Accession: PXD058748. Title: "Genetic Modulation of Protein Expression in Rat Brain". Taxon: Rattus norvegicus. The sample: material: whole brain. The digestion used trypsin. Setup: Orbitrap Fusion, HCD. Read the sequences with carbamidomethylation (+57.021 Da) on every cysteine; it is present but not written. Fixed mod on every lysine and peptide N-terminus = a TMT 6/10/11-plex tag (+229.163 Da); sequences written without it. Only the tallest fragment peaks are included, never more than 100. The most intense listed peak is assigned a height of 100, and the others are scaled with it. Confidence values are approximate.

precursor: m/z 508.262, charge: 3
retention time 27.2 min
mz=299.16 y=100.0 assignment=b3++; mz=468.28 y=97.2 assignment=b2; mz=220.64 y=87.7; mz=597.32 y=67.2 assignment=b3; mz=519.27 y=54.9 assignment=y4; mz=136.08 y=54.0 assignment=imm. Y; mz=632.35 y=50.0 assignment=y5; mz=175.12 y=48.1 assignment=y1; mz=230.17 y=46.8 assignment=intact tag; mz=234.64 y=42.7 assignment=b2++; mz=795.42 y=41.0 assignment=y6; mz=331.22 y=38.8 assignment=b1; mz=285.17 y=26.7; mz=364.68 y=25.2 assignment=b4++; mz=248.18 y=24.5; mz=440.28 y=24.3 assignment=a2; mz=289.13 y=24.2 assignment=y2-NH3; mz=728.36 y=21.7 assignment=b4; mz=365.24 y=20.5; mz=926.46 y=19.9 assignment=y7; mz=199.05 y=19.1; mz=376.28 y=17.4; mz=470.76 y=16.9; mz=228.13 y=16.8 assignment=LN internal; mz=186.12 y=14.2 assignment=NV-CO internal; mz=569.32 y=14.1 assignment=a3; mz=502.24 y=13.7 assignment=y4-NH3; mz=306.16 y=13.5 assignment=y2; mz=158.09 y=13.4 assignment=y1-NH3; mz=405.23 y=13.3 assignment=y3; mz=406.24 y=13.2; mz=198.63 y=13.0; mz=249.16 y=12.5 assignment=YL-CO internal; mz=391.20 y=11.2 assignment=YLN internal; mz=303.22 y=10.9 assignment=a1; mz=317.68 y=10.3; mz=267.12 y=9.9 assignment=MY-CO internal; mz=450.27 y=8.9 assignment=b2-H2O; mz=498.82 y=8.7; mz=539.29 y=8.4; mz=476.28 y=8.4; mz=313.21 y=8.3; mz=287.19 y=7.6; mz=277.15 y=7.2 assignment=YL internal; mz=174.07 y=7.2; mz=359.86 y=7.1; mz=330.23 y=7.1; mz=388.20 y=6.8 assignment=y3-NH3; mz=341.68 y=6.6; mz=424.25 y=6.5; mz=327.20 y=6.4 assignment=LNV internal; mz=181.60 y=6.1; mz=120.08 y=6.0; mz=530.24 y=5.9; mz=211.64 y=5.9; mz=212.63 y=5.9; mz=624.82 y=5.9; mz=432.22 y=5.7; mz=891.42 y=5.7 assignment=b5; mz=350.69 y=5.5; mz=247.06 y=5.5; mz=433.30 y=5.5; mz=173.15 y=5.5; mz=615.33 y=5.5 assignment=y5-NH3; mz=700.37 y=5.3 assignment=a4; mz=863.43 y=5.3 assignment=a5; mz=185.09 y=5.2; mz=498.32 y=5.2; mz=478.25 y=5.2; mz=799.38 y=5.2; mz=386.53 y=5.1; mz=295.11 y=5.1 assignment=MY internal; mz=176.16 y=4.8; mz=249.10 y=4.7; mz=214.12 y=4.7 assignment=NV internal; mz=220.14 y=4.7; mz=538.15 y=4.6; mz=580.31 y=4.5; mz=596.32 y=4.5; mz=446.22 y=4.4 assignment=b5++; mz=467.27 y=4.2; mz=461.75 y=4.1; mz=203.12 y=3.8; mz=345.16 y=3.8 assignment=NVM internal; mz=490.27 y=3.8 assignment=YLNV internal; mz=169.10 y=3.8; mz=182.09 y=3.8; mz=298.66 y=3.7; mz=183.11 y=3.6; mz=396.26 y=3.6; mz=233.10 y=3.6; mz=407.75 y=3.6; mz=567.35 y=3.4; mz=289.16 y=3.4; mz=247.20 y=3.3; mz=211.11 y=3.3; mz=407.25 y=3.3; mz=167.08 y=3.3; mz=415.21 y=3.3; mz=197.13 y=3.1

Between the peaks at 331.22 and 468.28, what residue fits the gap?
Peak-to-peak difference 137.06; matches histidine (H), residue mass 137.06.

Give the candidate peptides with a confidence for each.
THEMYLNVMR [0.99]